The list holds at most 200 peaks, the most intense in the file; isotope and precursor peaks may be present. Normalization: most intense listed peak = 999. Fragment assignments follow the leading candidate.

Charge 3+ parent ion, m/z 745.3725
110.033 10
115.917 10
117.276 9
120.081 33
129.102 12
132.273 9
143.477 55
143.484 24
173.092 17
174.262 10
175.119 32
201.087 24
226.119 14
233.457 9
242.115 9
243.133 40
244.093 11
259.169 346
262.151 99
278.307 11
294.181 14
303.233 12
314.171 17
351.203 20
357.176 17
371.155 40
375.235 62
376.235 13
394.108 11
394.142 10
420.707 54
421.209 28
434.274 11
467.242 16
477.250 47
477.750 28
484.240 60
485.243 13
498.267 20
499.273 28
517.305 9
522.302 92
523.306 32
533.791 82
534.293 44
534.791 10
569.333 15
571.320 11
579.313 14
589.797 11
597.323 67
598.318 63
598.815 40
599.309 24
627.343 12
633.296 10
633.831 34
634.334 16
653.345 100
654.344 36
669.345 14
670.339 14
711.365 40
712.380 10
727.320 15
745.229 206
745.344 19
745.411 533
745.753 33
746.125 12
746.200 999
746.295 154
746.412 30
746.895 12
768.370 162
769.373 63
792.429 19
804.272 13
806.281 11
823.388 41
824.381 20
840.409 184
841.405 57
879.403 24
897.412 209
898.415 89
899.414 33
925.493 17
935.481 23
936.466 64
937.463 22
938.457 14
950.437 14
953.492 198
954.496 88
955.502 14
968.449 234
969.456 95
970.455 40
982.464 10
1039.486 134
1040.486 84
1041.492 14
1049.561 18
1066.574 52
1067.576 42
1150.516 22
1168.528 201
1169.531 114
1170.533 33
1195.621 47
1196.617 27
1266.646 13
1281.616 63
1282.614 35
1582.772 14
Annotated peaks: Imm-F (120.081), int EA-28 (173.092), y1 (175.119), int EA (201.087), int EL (243.133), int NE (244.093), y2 (262.151), int IEA (314.171), int LNE (357.176), b4 (371.155), y3 (375.235), y3 13C (376.235), int DMF (394.142), b5 (484.240), b5 13C (485.243), y4 (522.302), y4 13C (523.306), b6-18 (579.313), b6 (597.323), y5 (653.345), y5 13C (654.344), b7 (711.365), y6 (768.370), y6 13C (769.373), b8-17 (823.388), b8 (840.409), b8 13C (841.405), y7-18 (879.403), y7 (897.412), y7 13C (898.415), y7 13C2 (899.414), a9 (925.493), b9-18 (935.481), b9-17 (936.466), b9-17 13C (937.463), y8-18 (950.437), b9 (953.492), b9 13C (954.496), b9 13C2 (955.502), y8 (968.449), y8 13C (969.456), y8 13C2 (970.455), y9 (1039.486), y9 13C (1040.486), y9 13C2 (1041.492), b10 (1066.574), b10 13C (1067.576), y10-18 (1150.516), y10 (1168.528), y10 13C (1169.531), y10 13C2 (1170.533), b11 (1195.621), b11 13C (1196.617), b12 (1266.646), y11 (1281.616), y11 13C (1282.614)
Call: PSADILNELIEAAEDMFISR [0.99]
Mods: none
Chemical formula: C97H156N24O34S
Precursor error: +0.9 ppm
Matched intensity: 50%
Bonds covered: 16 of 19
Source protein: Condensin complex subunit 1 (dpy-28, Q9U2M1)
Protein positions: 748-767
Organism: Caenorhabditis elegans
Order not shown by the fragments: P1-D4

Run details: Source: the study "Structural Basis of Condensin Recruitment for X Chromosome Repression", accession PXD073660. The sample was taken from Caenorhabditis elegans. Experimental condition: treatment: BS3 cross-linking; dose: 0.5 mM BS3; extract: in-gel trypsin digest of cross-linked bands. The digestion used trypsin. Instrument | Orbitrap Ascend.